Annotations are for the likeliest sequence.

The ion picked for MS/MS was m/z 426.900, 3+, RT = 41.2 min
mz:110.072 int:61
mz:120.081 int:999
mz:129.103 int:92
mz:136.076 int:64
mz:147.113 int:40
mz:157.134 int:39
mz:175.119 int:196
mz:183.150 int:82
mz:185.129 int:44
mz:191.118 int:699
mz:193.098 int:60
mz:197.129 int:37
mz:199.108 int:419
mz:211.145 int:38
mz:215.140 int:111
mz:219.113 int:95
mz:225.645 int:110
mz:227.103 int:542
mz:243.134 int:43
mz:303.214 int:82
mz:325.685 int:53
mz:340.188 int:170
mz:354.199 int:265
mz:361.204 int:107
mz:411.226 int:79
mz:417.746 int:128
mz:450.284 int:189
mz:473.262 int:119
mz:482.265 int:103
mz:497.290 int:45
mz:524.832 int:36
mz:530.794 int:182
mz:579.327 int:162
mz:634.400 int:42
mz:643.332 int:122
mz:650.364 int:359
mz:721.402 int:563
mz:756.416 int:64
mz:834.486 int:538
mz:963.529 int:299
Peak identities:
y1	175.119
y2	303.214
y3	450.284
y3^2+	225.645
y4	579.327
y5	650.364
y5^2+	325.685
y6	721.402
y6^2+	361.204
y7	834.486
y7^2+	417.746
y8	963.529
y8^2+	482.265
y9^2+	530.794
y9^3+	354.199
b2	219.113
y8-18^2+	473.262
a2	191.118
internal-LA-28	157.134
internal-LA	185.129
internal-PE-28	199.108
internal-EL-28	215.140
internal-PE	227.103
internal-EL	243.134
internal-PEL	340.188
internal-PELA	411.226
Imm-F	120.081
Top hit: AFPELAAEFKR (99%)
Modified residues: none | Formula: C60H91N15O16 | Monoisotopic mass: 1277.6768 Da | Intensity explained: 90% | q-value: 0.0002

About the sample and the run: Proteins were digested with trypsin. Spectra were acquired by HCD fragmentation; the instrument was Orbitrap Fusion Lumos.